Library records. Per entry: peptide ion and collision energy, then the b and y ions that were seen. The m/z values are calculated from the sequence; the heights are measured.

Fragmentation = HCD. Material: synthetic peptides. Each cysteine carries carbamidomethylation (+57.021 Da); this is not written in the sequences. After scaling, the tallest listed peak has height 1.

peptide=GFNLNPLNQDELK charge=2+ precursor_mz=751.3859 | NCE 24
BEGIN PEAKS
147.113=0.03 <y1>
205.097=0.07 <b2>
260.197=0.04 <y2>
319.140=0.36 <b3>
389.239=0.01 <y3>
432.224=0.15 <b4>
478.756=0.04 <y8^2+>
504.266=0.03 <y4>
535.777=0.03 <y9^2+>
546.267=0.14 <b5>
632.325=0.04 <y5>
649.341=0.03 <y11^2+>
746.368=0.09 <y6>
756.404=0.01 <b7>
859.452=0.04 <y7>
956.505=1.00 <y8>
1070.548=0.34 <y9>
1183.632=0.07 <y10>
1297.675=0.02 <y11>
END PEAKS

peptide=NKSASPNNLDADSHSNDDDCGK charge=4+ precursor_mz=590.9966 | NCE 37
BEGIN PEAKS
147.113=0.28 <y1>
204.134=0.44 <y2>
243.145=0.15 <b2>
293.153=0.11 <b6^2+>
330.177=0.18 <b3>
364.165=0.84 <y3>
401.214=0.15 <b4>
479.192=0.35 <y4>
488.246=0.78 <b5>
524.193=0.30 <y9^2+>
567.709=0.31 <y10^2+>
585.299=0.10 <b6>
594.219=0.17 <y5>
625.223=0.20 <y11^2+>
660.742=0.32 <y12^2+>
699.342=0.33 <b7>
709.246=0.28 <y6>
718.255=0.65 <y13^2+>
774.797=0.07 <y14^2+>
813.385=0.34 <b8>
823.289=0.37 <y7>
910.321=1.00 <y8>
1047.380=0.16 <y9>
1134.412=0.12 <y10>
1249.439=0.09 <y11>
END PEAKS

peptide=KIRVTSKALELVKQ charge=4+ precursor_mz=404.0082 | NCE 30
BEGIN PEAKS
147.076=0.58 <y1>
242.186=0.08 <b2>
244.166=0.12 <y4^2+>
275.171=1.00 <y2>
333.222=0.04 <b9^3+>
343.221=0.08 <b6^2+>
365.229=0.12 <y6^2+>
374.240=0.67 <y3>
376.236=0.04 <b10^3+>
400.747=0.08 <y7^2+>
407.269=0.25 <b7^2+>
442.787=0.38 <b8^2+>
457.949=0.04 <y12^3+>
487.324=0.50 <y4>
495.643=0.58 <y13^3+>
499.329=0.25 <b9^2+>
563.851=0.29 <b10^2+>
616.366=0.33 <y5>
620.393=0.29 <b11^2+>
669.927=0.12 <b12^2+>
685.436=0.42 <b6>
813.531=0.08 <b7>
884.568=0.08 <b8>
END PEAKS

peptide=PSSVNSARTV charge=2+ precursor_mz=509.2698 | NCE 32
BEGIN PEAKS
185.092=0.25 <b2>
219.134=0.02 <y2>
272.124=0.13 <b3>
371.193=0.03 <b4>
375.235=0.03 <y3>
400.206=0.03 <b8^2+>
446.272=0.09 <y4>
450.730=0.02 <b9^2+>
485.235=0.02 <b5>
533.304=0.22 <y5>
647.347=0.66 <y6>
746.416=0.26 <y7>
799.406=0.01 <b8>
833.448=0.81 <y8>
920.480=1.00 <y9>
END PEAKS

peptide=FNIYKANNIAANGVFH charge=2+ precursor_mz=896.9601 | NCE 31
BEGIN PEAKS
156.077=1.00 <y1>
262.119=0.98 <b2>
303.145=0.62 <y2>
375.203=0.40 <b3>
402.214=0.05 <y3>
459.235=0.11 <y4>
538.266=0.05 <b4>
573.278=0.12 <y5>
628.331=0.10 <y12^2+>
644.315=0.14 <y6>
666.361=0.04 <b5>
696.357=0.08 <b13^2+>
709.862=0.09 <y13^2+>
715.352=0.18 <y7>
737.398=0.10 <b6>
766.404=0.03 <y14^2+>
828.436=0.11 <y8>
851.441=0.05 <b7>
942.479=0.07 <y9>
965.484=0.05 <b8>
1056.522=0.13 <y10>
1127.559=0.21 <y11>
1255.654=0.11 <y12>
1418.718=0.08 <y13>
END PEAKS

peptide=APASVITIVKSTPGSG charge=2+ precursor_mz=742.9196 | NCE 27
BEGIN PEAKS
163.071=0.03 <y2>
169.097=0.32 <b2>
220.093=0.02 <y3>
240.134=0.27 <b3>
317.146=1.00 <y4>
327.166=0.27 <b4>
418.193=0.10 <y5>
426.235=0.54 <b5>
505.225=0.03 <y6>
534.327=0.02 <b11^2+>
539.319=0.33 <b6>
584.850=0.02 <b12^2+>
623.356=0.03 <y13^2+>
633.320=0.34 <y7>
640.366=0.15 <b7>
705.404=0.05 <b15^2+>
707.401=0.16 <y15^2+>
732.389=0.55 <y8>
753.451=0.13 <b8>
845.473=0.28 <y9>
852.519=0.09 <b9>
946.520=0.80 <y10>
980.614=0.03 <b10>
1059.604=0.74 <y11>
1067.646=0.05 <b11>
1158.673=0.13 <y12>
1168.694=0.19 <b12>
1245.705=0.14 <y13>
1316.742=0.09 <y14>
END PEAKS

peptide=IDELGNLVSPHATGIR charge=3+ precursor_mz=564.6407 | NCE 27
BEGIN PEAKS
175.119=0.03 <y1>
229.118=0.51 <b2>
327.688=0.15 <y6^2+>
345.224=0.02 <y3>
358.161=0.49 <b3>
376.214=0.16 <y7^2+>
419.730=0.30 <y8^2+>
446.272=0.06 <y4>
469.264=0.20 <y9^2+>
471.245=0.08 <b4>
517.309=0.07 <y5>
525.806=0.15 <y10^2+>
528.266=0.01 <b5>
582.828=0.15 <y11^2+>
611.339=1.00 <y12^2+>
642.309=0.07 <b6>
654.368=0.04 <y6>
667.881=0.41 <y13^2+>
732.402=0.43 <y14^2+>
751.421=0.36 <y7>
755.393=0.02 <b7>
789.915=0.53 <y15^2+>
838.453=0.53 <y8>
937.521=0.24 <y9>
1050.605=0.05 <y10>
1164.648=0.01 <y11>
1221.670=0.02 <y12>
END PEAKS

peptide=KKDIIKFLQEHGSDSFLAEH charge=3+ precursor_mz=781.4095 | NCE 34
BEGIN PEAKS
129.102=0.66 <b2^2+>
156.077=1.00 <y1>
257.197=0.06 <b2>
285.119=0.09 <y2>
356.156=0.09 <y3>
372.224=0.04 <b3>
469.241=0.03 <y4>
485.308=0.04 <b4>
550.244=0.03 <y10^2+>
598.392=0.05 <b5>
616.309=0.01 <y5>
690.904=0.01 <b11^2+>
703.341=0.02 <y6>
726.487=0.02 <b6>
735.336=0.01 <y13^2+>
820.444=0.01 <b14^2+>
863.960=0.02 <b15^2+>
872.918=0.03 <y15^2+>
929.460=0.02 <y16^2+>
937.494=0.02 <b16^2+>
962.421=0.05 <y9>
994.036=0.02 <b17^2+>
1029.555=0.01 <b18^2+>
1043.516=0.02 <y18^2+>
1099.480=0.02 <y10>
END PEAKS